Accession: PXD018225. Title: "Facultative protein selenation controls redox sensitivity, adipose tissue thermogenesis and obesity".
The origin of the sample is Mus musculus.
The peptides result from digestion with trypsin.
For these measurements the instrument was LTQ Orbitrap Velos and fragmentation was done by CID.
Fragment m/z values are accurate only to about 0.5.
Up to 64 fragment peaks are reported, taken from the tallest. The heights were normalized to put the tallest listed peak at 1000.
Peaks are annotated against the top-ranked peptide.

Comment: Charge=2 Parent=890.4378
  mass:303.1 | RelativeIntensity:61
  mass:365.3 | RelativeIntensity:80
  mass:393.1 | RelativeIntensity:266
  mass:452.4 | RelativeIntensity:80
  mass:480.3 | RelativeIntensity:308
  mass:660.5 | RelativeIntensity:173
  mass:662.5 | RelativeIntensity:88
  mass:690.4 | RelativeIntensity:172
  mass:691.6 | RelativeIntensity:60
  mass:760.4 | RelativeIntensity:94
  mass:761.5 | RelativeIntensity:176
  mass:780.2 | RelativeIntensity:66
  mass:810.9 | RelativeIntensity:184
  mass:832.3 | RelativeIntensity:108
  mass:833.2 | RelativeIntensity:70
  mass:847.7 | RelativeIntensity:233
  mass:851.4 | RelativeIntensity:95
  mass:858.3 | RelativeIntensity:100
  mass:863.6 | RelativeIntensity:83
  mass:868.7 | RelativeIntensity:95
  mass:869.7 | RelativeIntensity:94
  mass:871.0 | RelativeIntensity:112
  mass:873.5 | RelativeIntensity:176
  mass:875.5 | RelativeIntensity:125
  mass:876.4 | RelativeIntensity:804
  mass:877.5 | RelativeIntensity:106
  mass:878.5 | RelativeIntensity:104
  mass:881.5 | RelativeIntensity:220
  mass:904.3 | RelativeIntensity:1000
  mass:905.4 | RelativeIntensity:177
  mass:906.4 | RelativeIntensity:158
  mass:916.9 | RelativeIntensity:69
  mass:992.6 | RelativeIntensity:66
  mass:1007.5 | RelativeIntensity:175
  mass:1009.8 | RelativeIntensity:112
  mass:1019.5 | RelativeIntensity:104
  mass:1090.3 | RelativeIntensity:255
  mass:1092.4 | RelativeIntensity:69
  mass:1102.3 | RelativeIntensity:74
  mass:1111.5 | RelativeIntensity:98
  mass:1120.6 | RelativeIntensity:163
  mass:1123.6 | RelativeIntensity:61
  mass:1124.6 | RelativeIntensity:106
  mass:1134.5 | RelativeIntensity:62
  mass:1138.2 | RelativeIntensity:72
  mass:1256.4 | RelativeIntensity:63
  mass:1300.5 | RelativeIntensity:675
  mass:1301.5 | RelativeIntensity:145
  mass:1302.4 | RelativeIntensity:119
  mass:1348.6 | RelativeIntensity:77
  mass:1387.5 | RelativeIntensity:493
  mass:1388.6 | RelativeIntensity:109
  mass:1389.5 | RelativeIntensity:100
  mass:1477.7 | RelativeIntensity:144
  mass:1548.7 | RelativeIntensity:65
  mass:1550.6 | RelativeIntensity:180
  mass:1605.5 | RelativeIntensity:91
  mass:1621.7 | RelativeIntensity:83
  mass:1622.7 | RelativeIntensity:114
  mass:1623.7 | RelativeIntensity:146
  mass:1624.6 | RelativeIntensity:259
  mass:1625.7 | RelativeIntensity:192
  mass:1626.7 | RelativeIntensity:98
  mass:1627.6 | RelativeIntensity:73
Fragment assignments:
y3 303.1
y7 904.3
y8 1019.5
y9 1090.3
y11 1300.5
y12 1387.5
b1 393.1
b2 480.3
b4 690.4
b5 761.5
b6 876.4
b7 1007.5
b8 1120.6
b9 1348.6
b10 1477.7
b11 1548.7
b12 1605.5
b6-H2O 858.3
a1 365.3
a4 662.5
p-H2O++ 881.5
b4 M+1 691.6
b6 M+1 877.5
y7 M+1 905.4
y11 M+1 1301.5
y12 M+1 1388.6
Top hit: (+229.16)-YSPIADMLC(+125.05)EAGR
Confidence in the match: very strong, 99%
Runners-up: nothing close
PTMs: a TMT 6/10/11-plex tag on the N-terminus and N-ethylmaleimide on C9
Formula: C74[13C]4H123N18[15N]O24S2
Calculated mass: 1778.8534 Da
Intensity explained: 59%
Cleavages seen: 11 of 12
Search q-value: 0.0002